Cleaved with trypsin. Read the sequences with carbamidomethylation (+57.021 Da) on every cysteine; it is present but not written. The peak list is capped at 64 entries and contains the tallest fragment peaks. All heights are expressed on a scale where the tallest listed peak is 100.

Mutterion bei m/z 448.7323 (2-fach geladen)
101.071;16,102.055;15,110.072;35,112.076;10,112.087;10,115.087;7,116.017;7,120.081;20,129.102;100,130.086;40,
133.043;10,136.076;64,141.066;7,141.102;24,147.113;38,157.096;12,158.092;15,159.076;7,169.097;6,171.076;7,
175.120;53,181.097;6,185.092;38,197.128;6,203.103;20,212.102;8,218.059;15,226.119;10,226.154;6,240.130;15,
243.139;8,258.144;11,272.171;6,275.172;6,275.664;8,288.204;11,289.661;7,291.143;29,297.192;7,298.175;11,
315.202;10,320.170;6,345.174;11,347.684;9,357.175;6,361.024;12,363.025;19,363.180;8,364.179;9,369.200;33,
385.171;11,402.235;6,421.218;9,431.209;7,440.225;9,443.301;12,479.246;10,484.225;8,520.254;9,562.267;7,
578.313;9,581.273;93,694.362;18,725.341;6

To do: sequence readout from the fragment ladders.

Neutral precursor mass: 895.450 Da, from m/z 448.7323 at charge 2+.

y ladder, starting at 19.018 for water plus a proton, read from the C-terminus:
y1 175.120: +156.102 = R
y3 369.200: +194.080 = possibly G + H (order not shown)
y4 484.225: +115.025 = D
y5 581.273: +97.048 = P
y6 694.362: +113.089 = L/I
Delta mass, final y ion to intact peptide (MH+): 202.10 = possibly A + M, or T + T (order not shown)

Putting the steps together: [gap 202.10]LPD[gap 194.080]R. This is not a full sequence. L is written for L/I.

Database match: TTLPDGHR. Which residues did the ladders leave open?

TT accounts for the 202.10 gap (calc. 202.095).
GH accounts for the 194.080 gap (calc. 194.080).
Total: 895.451 Da calculated, 895.450 Da from the precursor.

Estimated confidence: 99%
Explained peaks: y5 at 581.27; y1 at 175.12; b2-H2O at 185.09; immonium H at 110.07; y3 at 369.20; y5++ at 291.14; b2 at 203.10; y6 at 694.36; y1-NH3 at 158.09; b3-H2O at 298.18; immonium R-NH3 at 112.09; y6++ at 347.68; precursor-NH3++ at 440.23; y4 at 484.23